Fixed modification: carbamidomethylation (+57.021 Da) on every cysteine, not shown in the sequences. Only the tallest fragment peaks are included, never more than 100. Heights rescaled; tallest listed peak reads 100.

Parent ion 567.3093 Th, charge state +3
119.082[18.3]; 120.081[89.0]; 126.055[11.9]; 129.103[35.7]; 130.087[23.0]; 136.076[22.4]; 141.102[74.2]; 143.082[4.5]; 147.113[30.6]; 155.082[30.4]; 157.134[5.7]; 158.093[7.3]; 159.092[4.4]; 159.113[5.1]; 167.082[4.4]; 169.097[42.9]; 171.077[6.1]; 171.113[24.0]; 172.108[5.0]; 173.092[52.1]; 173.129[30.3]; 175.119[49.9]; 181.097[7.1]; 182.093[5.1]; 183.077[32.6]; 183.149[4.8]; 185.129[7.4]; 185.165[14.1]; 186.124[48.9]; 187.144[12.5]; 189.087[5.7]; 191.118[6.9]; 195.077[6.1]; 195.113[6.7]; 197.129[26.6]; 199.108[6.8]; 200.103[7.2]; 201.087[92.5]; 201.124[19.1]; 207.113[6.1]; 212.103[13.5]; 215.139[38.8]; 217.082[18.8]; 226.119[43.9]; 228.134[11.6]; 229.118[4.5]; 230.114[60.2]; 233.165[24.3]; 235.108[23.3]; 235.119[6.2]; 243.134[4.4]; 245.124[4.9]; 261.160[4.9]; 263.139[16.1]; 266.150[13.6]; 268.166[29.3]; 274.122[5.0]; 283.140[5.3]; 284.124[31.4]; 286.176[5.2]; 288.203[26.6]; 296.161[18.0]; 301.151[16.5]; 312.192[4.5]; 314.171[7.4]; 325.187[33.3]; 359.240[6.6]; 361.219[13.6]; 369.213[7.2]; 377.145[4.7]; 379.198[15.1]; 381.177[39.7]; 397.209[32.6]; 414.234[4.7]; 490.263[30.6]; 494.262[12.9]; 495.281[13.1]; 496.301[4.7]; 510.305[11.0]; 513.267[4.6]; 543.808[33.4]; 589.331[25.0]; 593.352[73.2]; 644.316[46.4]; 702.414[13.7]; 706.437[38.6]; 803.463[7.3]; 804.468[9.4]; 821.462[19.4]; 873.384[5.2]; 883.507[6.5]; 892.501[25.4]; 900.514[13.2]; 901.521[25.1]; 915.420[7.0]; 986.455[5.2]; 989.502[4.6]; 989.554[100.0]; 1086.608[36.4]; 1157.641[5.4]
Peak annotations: 175.119 y1 +R | 288.203 y2 +L | 359.240 y3 +A | 496.301 y4 +H | 593.352 y5 +P | 706.437 y6 +L | 821.462 y7 +D | 892.501 y8 +A | 989.554 y9 +P | 495.281 y9²⁺ | 1086.608 y10 +P | 543.808 y10²⁺ | 1157.641 y11 +A | 201.087 b2 +EA | 314.171 b3 +I | 158.093 y1-NH3 | 183.077 b2-H2O | 296.161 b3-H2O | 397.209 b4-H2O | 173.092 a2 | 286.176 a3 | 266.150 internal APP | 283.140 internal TQA-H2O | 284.124 internal PAD | 301.151 internal TQA | 381.177 internal PPAD | 414.234 internal AITQ | 494.262 internal PPADL
Best match: EAITQAPPADLPHALR
Confidence in the match: 0.99
Mods: none
Precursor mass error: +0.4 ppm
Bonds covered: 13 of 15

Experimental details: Peptides were produced with trypsin as the protease. Which instrument? Q Exactive.